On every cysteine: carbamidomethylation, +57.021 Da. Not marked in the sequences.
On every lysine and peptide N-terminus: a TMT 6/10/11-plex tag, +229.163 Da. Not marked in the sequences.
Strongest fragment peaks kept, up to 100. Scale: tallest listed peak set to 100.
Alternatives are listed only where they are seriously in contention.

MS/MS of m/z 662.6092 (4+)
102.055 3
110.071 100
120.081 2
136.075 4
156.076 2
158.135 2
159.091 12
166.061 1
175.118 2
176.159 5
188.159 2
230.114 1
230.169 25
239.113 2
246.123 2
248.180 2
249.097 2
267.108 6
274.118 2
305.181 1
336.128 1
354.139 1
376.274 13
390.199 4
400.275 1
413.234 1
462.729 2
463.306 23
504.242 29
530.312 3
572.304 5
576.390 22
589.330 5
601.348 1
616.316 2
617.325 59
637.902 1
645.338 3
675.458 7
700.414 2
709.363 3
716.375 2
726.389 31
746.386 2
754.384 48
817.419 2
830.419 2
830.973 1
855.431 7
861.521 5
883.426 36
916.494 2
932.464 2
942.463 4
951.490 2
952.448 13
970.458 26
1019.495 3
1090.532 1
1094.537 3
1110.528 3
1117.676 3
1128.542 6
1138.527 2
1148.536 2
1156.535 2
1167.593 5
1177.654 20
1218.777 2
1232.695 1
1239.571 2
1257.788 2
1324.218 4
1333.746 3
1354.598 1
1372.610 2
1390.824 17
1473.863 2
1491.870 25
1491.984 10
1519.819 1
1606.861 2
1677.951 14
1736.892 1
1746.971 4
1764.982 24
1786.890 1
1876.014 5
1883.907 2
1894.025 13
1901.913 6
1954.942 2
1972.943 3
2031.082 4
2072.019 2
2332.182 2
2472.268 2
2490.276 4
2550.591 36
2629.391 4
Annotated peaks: {"y(1) +K": 376.274, "y(2) +S": 463.306, "y(3) +L": 576.390, "y(4) +V": 675.458, "y(6) +DA": 861.521, "y(7) +K": 1218.777, "y(9) +N(deam)G": 1390.824, "y(10) +T": 1491.870, "y(11) +W": 1677.951, "y(12) +S": 1764.982, "y(13) +E": 1894.025, "y(14) +H": 2031.082, "b(1) +C": 390.199, "b(2) +N": 504.242, "b(3) +I": 617.325, "b(4) +H": 754.384, "b(5) +E": 883.426, "b(6) +S": 970.458, "b(7) +W": 1156.535, "b(9) +TN(deam)": 1372.610, "b(11) +GK": 1786.890, "b(12) +D": 1901.913, "b(13) +A": 1972.943, "b(14) +V": 2072.019, "y(8)-H2O": 1257.788, "y(10)-H2O": 1473.863, "y(11)-NH3++": 830.973, "y(12)-H2O": 1746.971, "y(13)-H2O": 1876.014, "b(6)-H2O": 952.448, "b(7)-H2O": 1138.527, "b(8)-H2O": 1239.571, "b(9)-H2O": 1354.598, "b(12)-H2O": 1883.907, "b(12)-H2O++": 942.463, "b(13)-H2O": 1954.942, "a(3)": 589.330, "a(4)": 726.389, "a(5)": 855.431, "a(7)": 1128.542, "internal HE-CO": 239.113, "internal SW-CO": 246.123, "internal HE-H2O": 249.097, "internal HE": 267.108, "internal SW": 274.118, "internal HES-H2O": 336.128, "internal HES": 354.139, "internal N(deam)GK": 530.312, "internal GKDA": 601.348, "internal N(deam)GKD": 645.338, "Imm-E": 102.055, "Imm-H": 110.071, "Imm-W": 159.091, "cleaved tag": 230.169}
First choice: CNIHESWTN(deam)GKDAVLSK
Confidence in the match: very high
Other candidates: none
Modified residues: deamidation on N9
Calculated mass: 2646.4044 Da
Mass error: +1.2 ppm
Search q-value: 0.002
Neutral mass: 2646.408 Da
Residues the ladder does not order: none

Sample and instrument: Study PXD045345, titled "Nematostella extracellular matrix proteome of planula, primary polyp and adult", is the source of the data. Sample source (organism): Nematostella vectensis. Sample conditions: material: decellularized mesoglea (extracellular matrix). Digest: trypsin. Instrument of acquisition: Q Exactive.